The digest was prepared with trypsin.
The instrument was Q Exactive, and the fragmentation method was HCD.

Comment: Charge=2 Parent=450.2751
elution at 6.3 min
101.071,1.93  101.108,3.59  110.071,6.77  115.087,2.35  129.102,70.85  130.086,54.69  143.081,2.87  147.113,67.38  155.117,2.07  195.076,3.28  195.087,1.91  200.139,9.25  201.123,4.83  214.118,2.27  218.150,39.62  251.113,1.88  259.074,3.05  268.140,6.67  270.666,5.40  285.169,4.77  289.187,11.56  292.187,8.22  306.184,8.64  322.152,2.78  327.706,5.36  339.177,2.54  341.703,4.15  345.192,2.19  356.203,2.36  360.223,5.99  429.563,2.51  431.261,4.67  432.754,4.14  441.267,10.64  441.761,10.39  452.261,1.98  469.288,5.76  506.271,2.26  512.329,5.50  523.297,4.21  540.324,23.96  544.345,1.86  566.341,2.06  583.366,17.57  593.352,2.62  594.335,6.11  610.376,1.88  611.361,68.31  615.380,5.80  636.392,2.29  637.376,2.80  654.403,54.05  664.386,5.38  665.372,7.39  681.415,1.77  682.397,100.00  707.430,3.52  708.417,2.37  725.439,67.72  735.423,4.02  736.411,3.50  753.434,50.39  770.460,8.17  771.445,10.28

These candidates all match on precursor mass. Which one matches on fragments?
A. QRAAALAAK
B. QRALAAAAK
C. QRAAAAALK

B, QRALAAAAK. b and y ions matched to peaks: 12 for A, 17 for B and 6 for C.

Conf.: 99%
Ion assignments: [(101.071, "a_1"), (101.108, "immonium K"), (115.087, "AA-28 internal"), (129.102, "y_1-18"), (130.086, "y_1-17"), (143.081, "AA internal"), (147.113, "y_1"), (200.139, "y_2-18"), (201.123, "y_2-17"), (214.118, "AAA internal"), (218.150, "y_2"), (268.140, "b_2-17"), (270.666, "b_5(2+)"), (285.169, "b_2"), (289.187, "y_3"), (306.184, "b_6(2+)"), (339.177, "b_3-17"), (341.703, "b_7(2+)"), (356.203, "b_3"), (360.223, "y_4"), (431.261, "y_5"), (441.267, "precursor-18(2+)"), (441.761, "precursor-17(2+)"), (452.261, "b_4-17"), (469.288, "b_4"), (512.329, "a_5"), (523.297, "b_5-17"), (540.324, "b_5"), (544.345, "y_6"), (583.366, "a_6"), (593.352, "b_6-18"), (594.335, "b_6-17"), (611.361, "b_6"), (615.380, "y_7"), (654.403, "a_7"), (664.386, "b_7-18"), (665.372, "b_7-17"), (682.397, "b_7"), (725.439, "a_8"), (735.423, "b_8-18"), (736.411, "b_8-17"), (753.434, "b_8")]